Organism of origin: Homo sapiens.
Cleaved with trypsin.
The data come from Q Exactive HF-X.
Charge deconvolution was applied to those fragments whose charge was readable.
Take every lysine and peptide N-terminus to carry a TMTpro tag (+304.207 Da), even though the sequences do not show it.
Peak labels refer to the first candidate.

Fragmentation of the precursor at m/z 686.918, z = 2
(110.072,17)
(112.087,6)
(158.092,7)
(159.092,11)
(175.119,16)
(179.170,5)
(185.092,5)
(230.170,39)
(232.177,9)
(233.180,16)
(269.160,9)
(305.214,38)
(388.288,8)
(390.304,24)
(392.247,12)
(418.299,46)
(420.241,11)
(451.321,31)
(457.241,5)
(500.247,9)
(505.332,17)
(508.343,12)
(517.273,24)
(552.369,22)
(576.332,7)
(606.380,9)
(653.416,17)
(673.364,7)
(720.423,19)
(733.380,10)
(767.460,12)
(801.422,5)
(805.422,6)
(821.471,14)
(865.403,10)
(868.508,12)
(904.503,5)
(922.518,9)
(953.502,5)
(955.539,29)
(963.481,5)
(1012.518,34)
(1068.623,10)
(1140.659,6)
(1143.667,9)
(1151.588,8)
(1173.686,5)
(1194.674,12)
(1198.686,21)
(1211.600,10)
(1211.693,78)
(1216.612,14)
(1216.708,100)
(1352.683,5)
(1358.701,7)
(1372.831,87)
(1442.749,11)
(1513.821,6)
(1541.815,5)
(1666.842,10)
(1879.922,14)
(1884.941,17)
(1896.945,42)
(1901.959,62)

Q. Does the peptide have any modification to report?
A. Negative.

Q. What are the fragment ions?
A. 451.32 = y1 | 552.37 = y2 | 653.42 = y3 | 767.46 = y4 | 868.51 = y5 | 955.54 = y6 | 418.30 = b1 | 505.33 = b2 | 606.38 = b3 | 720.42 = b4 | 821.47 = b5 | 922.52 = b6 | 904.50 = b6-H2O | 390.30 = a1 | 1372.83 = parent | 305.21 = intact tag

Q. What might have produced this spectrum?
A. LSTNTTK (99%)

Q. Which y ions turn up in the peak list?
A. y1, y2, y3, y4, y5 and y6.

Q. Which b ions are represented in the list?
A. b1, b2, b3, b4, b5 and b6.

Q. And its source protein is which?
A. Glucose-6-phosphate isomerase (GPI, P06744), residues 246 to 252.